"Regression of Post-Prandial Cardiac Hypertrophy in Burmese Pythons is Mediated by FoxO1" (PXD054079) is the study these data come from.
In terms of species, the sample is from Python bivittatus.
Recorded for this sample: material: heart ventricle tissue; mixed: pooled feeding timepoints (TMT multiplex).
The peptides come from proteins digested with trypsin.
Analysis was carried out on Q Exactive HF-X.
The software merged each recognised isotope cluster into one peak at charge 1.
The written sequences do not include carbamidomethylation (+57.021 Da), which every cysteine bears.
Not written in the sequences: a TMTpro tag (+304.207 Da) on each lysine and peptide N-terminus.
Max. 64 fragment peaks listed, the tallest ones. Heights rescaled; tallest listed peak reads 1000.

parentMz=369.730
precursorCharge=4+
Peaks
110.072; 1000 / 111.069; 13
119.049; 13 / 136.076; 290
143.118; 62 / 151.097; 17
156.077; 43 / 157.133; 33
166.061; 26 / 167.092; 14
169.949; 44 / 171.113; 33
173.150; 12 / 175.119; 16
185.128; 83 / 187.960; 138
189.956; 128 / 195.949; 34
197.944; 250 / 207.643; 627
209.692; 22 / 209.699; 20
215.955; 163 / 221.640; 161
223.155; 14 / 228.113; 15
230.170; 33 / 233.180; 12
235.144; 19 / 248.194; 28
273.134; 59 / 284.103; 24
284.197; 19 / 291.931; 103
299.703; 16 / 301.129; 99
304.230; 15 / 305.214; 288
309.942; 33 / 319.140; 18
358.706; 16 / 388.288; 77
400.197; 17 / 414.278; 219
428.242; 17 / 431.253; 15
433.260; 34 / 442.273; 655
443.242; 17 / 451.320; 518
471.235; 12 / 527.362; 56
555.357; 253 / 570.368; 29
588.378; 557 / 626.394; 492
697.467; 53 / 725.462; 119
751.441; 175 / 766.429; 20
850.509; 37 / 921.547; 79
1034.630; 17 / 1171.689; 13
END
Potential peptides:
- HIAVYHK (confidence 99%)
Formula: C57[13C]14H112N14[15N]4O15 | Calculated mass: 1474.8906 Da | Matched intensity: 72% | Backbone bonds with an ion: 6 of 6 | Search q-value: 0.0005 | Protein: carnitine O-palmitoyltransferase (CPT1A, A0A9F2NW65) | Residues: 333-339 | Species: Python bivittatus
What each peak is:
110.07,H immonium
136.08,Y immonium
143.12,int(AV-CO)
157.13,int(IA-CO)
171.11,int(AV)
185.13,int(IA)
221.64,b1++
273.13,int(YH-CO)
284.20,int(IAV)
301.13,int(YH)
305.21,cleaved tag
400.20,int(VYH)
414.28,a1
442.27,b1
451.32,y1
471.24,int(AVYH)
527.36,a2
555.36,b2
570.37,y2-H2O
588.38,y2
626.39,b3
697.47,a4
725.46,b4
751.44,y3
850.51,y4
921.55,y5
1034.63,y6